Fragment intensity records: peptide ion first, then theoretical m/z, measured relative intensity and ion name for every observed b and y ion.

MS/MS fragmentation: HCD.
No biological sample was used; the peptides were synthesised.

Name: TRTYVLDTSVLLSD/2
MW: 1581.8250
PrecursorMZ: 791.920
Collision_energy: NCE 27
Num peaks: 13
134.045 16 y1
221.077 46 y2
334.161 24 y3
447.245 11 y4
519.267 10 b9(2+)
568.801 11 b10(2+)
625.343 22 b11(2+)
734.420 28 b6
849.446 14 b7
1037.526 37 b9
1136.595 100 b10
1249.679 72 b11
1362.763 21 b12

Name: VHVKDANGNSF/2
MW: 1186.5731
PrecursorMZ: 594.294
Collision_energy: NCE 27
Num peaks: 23
166.086 19 y1
237.135 100 b2
253.118 49 y2
336.203 38 b3
367.161 3 y3
411.217 3 b8(2+)
424.183 2 y4
464.298 4 b4
468.238 25 b9(2+)
511.754 52 b10(2+)
538.226 4 y5
544.760 61 y10(2+)
579.325 6 b5
609.263 2 y6
650.362 9 b6
724.290 2 y7
764.405 18 b7
821.426 15 b8
852.385 26 y8
935.469 41 b9
951.453 73 y9
1022.501 7 b10
1088.512 1 y10

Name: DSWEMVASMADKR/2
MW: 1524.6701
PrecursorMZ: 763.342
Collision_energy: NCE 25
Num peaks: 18
175.119 12 y1
303.214 43 y2
389.146 5 b3
504.752 12 y9(2+)
518.188 40 b4
569.273 10 y10(2+)
620.318 12 y5
649.229 32 b5
662.313 31 y11(2+)
705.829 33 y12(2+)
707.350 46 y6
748.297 25 b6
778.388 100 y7
819.334 12 b7
877.456 62 y8
906.366 4 b8
1008.497 45 y9
1137.539 22 y10

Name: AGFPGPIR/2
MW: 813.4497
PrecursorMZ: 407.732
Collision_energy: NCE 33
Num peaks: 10
129.066 2 b2
175.119 15 y1
270.169 37 y5(2+)
276.134 2 b3
288.203 1 y2
385.256 15 y3
442.277 41 y4
539.330 100 y5
686.398 2 y6
743.420 3 y7

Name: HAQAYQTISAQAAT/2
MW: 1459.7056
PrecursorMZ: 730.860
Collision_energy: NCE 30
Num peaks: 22
120.066 27 y1
191.103 20 y2
209.103 44 b2
262.140 7 y3
390.198 7 y4
400.688 24 b7(2+)
408.199 29 b4
457.230 20 b8(2+)
500.746 46 b9(2+)
536.265 15 b10(2+)
571.262 27 b5
600.294 27 b11(2+)
635.812 76 b12(2+)
671.331 12 b13(2+)
699.321 61 b6
800.369 54 b7
913.453 100 b8
1000.485 32 b9
1053.521 32 y10
1071.522 32 b10
1199.580 34 b11
1270.617 17 b12

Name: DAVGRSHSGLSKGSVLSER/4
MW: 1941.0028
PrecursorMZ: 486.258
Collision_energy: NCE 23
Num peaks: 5
187.071 17 b2
504.278 17 y4
552.964 83 y16(3+)
585.987 100 y17(3+)
610.336 17 y12(2+)

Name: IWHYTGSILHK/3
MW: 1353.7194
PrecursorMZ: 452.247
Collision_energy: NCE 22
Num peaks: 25
147.113 12 y1
255.674 2 y4(2+)
284.172 6 y2
299.190 3 y5(2+)
300.171 11 b2
327.700 2 y6(2+)
351.174 2 b5(2+)
378.224 3 y7(2+)
397.256 10 y3
423.201 2 b7(2+)
437.230 8 b3
459.756 7 y8(2+)
510.340 5 y4
528.285 72 y9(2+)
597.372 3 y5
600.293 2 b4
604.814 2 b10(2+)
621.325 100 y10(2+)
654.393 12 y6
755.441 5 y7
758.362 3 b6
845.394 6 b7
918.504 7 y8
958.478 1 b8
1071.562 2 b9

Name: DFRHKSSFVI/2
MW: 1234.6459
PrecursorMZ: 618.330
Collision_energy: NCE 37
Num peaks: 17
132.102 16 y1
231.170 26 y2
263.103 2 b2
342.682 17 b5(2+)
386.198 10 b6(2+)
419.204 35 b3
429.714 19 b7(2+)
503.249 100 b8(2+)
552.783 46 b9(2+)
556.263 35 b4
560.817 10 y9(2+)
684.358 26 b5
771.390 8 b6
817.457 3 y7
858.422 9 b7
1005.490 19 b8
1104.558 5 b9

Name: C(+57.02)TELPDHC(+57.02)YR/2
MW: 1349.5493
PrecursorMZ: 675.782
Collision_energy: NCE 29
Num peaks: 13
175.119 6 y1
262.086 15 b2
391.128 40 b3
424.179 14 y6(2+)
480.721 8 y7(2+)
498.213 2 y3
504.212 6 b4
545.243 3 y8(2+)
635.272 25 y4
750.299 3 y5
847.352 100 y6
960.436 17 y7
1089.478 15 y8

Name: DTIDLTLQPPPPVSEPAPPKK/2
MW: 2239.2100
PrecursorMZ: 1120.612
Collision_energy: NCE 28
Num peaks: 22
217.082 2 b2
330.166 8 b3
445.193 20 b4
469.313 9 y4
558.277 20 b5
573.830 2 y11(2+)
622.356 4 y12(2+)
637.403 7 y6
659.325 30 b6
670.882 26 y13(2+)
766.446 1 y7
772.409 14 b7
841.977 2 y16(2+)
853.478 2 y8
898.519 2 y17(2+)
900.467 17 b8
997.520 3 b9
1049.599 2 y10
1146.652 6 y11
1243.704 15 y12
1340.757 100 y13
1468.816 2 y14

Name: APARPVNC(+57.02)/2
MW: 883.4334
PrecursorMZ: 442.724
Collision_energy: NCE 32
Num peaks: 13
169.097 18 b2
179.048 71 y1
240.134 3 b3
293.091 24 y2
353.703 2 b7(2+)
396.235 17 b4
407.205 49 y7(2+)
489.213 13 y4
592.357 21 b6
645.314 17 y5
706.399 39 b7
716.351 100 y6
813.404 42 y7